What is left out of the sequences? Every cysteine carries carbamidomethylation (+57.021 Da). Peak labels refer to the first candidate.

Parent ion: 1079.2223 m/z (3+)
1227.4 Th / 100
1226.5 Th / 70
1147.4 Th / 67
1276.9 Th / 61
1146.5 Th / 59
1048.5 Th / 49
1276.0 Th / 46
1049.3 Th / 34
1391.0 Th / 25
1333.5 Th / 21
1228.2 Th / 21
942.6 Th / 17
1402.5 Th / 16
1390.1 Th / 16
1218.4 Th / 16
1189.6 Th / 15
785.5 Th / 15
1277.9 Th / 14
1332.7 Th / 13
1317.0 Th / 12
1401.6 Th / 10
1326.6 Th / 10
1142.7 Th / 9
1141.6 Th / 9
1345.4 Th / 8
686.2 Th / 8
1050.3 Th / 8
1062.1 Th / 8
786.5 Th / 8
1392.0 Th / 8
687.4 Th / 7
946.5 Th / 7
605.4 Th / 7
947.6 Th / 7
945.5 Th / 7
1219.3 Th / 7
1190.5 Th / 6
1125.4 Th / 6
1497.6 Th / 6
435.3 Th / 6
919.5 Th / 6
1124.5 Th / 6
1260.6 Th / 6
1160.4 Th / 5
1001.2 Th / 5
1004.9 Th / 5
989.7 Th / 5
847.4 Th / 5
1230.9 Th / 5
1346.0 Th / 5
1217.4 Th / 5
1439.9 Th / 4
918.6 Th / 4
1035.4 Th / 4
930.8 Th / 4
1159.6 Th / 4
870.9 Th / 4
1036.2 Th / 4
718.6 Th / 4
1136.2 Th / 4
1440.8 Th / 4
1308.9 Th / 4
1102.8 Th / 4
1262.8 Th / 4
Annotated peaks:
435.3: y3
605.4: y5
718.6: y6
847.4: y7
918.6: y8
989.7: y9
1102.8: y10
1230.9: y11
1048.5: y20²⁺
1146.5: y22²⁺
1226.5: y23²⁺
1276.0: y24²⁺
1332.7: y25²⁺
1390.1: y26²⁺
686.2: b6
785.5: b7
945.5: b8
1141.6: b10
1497.6: b14
1159.6: b22²⁺
1401.6: b27²⁺
1326.6: y12-NH3
786.5: b7+i
Match: GWDVDIVCPVPDGSRPAAIQIAAELGLPYR
Certainty: confident
Modified residues: only the fixed ones; Chemical formula: C145H227N39O43S; Calculated mass: 3234.6496 Da; Cleavages seen: 15 of 29; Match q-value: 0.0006; Taxon: Chlamydomonas reinhardtii; Order taken from the database: G1-V4, P9-V10, P11-S14, R15-I19, G26-L27, P28-R30

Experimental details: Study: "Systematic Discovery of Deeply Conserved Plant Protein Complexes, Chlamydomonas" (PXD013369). Taxon: Chlamydomonas reinhardtii. Co-fractionation mass spectrometry (CF-MS) of Chlamydomonas reinhardtii native protein extracts, used to find conserved plant protein complexes. Whole-organism extract of strain UTEX 90 was separated by size exclusion and by ion exchange chromatography. An attempted nuclear extract of the cell-wall-less strain UTEX 2337 was separated by size exclusion. Each fraction was analysed by LC-MS/MS. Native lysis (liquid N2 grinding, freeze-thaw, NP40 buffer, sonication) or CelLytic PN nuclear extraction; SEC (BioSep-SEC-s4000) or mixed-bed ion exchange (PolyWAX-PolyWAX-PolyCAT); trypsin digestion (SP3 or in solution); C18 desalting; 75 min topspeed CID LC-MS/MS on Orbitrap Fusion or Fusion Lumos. Experimental condition: run type: fraction series; strain: UTEX 2337 (cell wall-less); material: whole cells; extract: nuclear extract (CelLytic PN kit); method: size exclusion fractionation (BioSep-SEC-s4000), Orbitrap Fusion; fraction: 27. The enzyme used for digestion was trypsin. MS2 resolution: low (0.5 m/z tolerance).